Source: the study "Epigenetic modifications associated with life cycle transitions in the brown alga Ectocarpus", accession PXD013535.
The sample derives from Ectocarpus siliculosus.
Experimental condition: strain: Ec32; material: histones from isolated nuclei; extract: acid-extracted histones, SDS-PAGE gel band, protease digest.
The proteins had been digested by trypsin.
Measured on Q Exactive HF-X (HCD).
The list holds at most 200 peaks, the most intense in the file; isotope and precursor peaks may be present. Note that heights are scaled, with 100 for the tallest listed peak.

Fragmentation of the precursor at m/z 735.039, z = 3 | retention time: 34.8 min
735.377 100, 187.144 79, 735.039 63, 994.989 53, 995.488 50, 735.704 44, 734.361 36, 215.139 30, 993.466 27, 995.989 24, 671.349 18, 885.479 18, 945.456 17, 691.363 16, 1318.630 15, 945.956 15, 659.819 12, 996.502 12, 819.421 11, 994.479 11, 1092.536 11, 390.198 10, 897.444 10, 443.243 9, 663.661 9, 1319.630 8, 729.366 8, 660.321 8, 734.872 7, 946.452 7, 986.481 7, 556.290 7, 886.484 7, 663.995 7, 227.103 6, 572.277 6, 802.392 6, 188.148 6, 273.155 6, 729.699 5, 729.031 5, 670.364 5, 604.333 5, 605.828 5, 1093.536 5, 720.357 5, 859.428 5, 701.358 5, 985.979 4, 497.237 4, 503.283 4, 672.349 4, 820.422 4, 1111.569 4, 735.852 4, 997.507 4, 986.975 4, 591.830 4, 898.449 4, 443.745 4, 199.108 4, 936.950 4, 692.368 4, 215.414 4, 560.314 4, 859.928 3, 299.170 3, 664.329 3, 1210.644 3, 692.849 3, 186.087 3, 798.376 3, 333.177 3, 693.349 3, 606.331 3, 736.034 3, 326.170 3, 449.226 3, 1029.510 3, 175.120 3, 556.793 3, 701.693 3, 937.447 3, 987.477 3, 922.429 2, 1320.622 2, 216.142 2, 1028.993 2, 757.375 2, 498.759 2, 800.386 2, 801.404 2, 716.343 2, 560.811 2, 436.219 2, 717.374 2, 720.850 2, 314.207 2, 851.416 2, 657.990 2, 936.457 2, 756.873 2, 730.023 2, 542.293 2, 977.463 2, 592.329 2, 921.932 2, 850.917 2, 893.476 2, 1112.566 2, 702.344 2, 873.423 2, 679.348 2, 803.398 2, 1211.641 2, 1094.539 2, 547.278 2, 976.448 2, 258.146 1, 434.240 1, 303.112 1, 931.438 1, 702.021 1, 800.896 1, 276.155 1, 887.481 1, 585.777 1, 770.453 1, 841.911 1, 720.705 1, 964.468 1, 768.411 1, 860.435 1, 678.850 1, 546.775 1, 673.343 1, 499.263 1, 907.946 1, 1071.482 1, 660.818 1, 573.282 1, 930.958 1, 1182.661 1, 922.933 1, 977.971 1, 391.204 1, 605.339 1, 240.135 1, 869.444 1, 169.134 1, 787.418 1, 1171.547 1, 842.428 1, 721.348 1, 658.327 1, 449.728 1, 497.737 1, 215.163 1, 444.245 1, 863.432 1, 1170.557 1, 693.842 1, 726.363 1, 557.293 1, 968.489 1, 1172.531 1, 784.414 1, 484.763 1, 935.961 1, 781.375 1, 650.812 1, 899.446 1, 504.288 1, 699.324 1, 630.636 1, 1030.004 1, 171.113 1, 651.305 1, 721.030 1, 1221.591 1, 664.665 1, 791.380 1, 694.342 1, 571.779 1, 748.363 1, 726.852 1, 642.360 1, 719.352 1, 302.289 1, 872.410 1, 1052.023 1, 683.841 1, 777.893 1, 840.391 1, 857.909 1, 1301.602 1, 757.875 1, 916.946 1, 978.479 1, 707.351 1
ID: TIVGDRKDPEVC(pam)QSTLGGEK 0.90
Mods: propionamide on C12 | Chemical formula: C91H155N27O34S | Monoisotopic mass: 2202.0950 Da | Bonds covered: 18 of 19 | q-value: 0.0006 | Protein: 38 kDa ribosome-associated protein (38, D8LDG3) | Protein's organism: Ectocarpus siliculosus
Peak labels: 171.113 = internal LG; 187.144 = a2; 188.148 = a2 isotope; 199.108 = internal PE-CO; 215.139 = b2; 216.142 = b2 isotope; 227.103 = internal PE; 258.146 = y2-H2O; 276.155 = y2; 303.112 = internal C(pam)Q; 314.207 = b3; 326.170 = internal PEV; 333.177 = y3; 390.198 = y4; 391.204 = y4 isotope; 434.240 = b8-H2O^2; 443.243 = b8^2; 443.745 = b8^2 isotope; 444.245 = b8^2 2nd isotope; 497.237 = y9^2; 497.737 = y9^2 isotope; 503.283 = y5; 504.288 = y5 isotope; 546.775 = y10^2; 547.278 = y10^2 isotope; 556.290 = b10^2; 556.793 = b10^2 isotope; 557.293 = b10^2 2nd isotope; 604.333 = y6; 605.339 = y6 isotope; 605.828 = b11^2; 606.331 = b11^2 isotope; 630.636 = y17^3; 642.360 = b6; 650.812 = y12-H2O^2; 651.305 = y12-NH3^2; 659.819 = y12^2; 660.321 = y12^2 isotope; 660.818 = y12^2 2nd isotope; 663.661 = y18^3; 663.995 = y18^3 isotope; 664.329 = y18^3 2nd isotope; 664.665 = y18^3 3rd isotope; 683.841 = b12-H2O^2; 691.363 = y7; 692.368 = y7 isotope; 692.849 = b12^2; 693.349 = b12^2 isotope; 701.358 = y19^3; 701.693 = y19^3 isotope; 702.021 = y19^3 2nd isotope; 729.031 = precursor-H2O^3; 729.366 = precursor-NH3^3; 729.699 = precursor-NH3^3 isotope; 735.039 = precursor^3; 735.377 = precursor^3 isotope; 748.363 = b13-NH3^2; 756.873 = b13^2; 757.375 = b13^2 isotope; 757.875 = b13^2 2nd isotope; 770.453 = b7; 781.375 = y14^2; 791.380 = b14-H2O^2; 800.386 = b14^2; 801.404 = y8-H2O; 802.392 = y8-NH3; 803.398 = y8-NH3 isotope; 819.421 = y8; 820.422 = y8 isotope; 841.911 = b15-H2O^2; 850.917 = b15^2; 851.416 = b15^2 isotope; 859.428 = y15^2; 859.928 = y15^2 isotope; 860.435 = y15^2 2nd isotope; 885.479 = b8; 886.484 = b8 isotope; 887.481 = b8 2nd isotope; 907.946 = y16-H2O^2; 916.946 = y16^2; 936.457 = y17-H2O^2; 936.950 = y17-NH3^2; 937.447 = y17-NH3^2 isotope; 945.456 = y17^2; 945.956 = y17^2 isotope; 946.452 = y17^2 2nd isotope; 976.448 = y9-NH3; 985.979 = y18-H2O^2; 986.481 = y18-NH3^2; 986.975 = y18-NH3^2 isotope; 987.477 = y18-NH3^2 2nd isotope; 993.466 = y9; 994.989 = y18^2; 995.488 = y18^2 isotope; 995.989 = y18^2 2nd isotope; 1028.993 = b19^2; 1092.536 = y10; 1093.536 = y10 isotope; 1094.539 = y10 2nd isotope; 1111.569 = b10; 1112.566 = b10 isotope; 1210.644 = b11; 1211.641 = b11 isotope; 1301.602 = y12-NH3; 1318.630 = y12; 1319.630 = y12 isotope; 1320.622 = y12 2nd isotope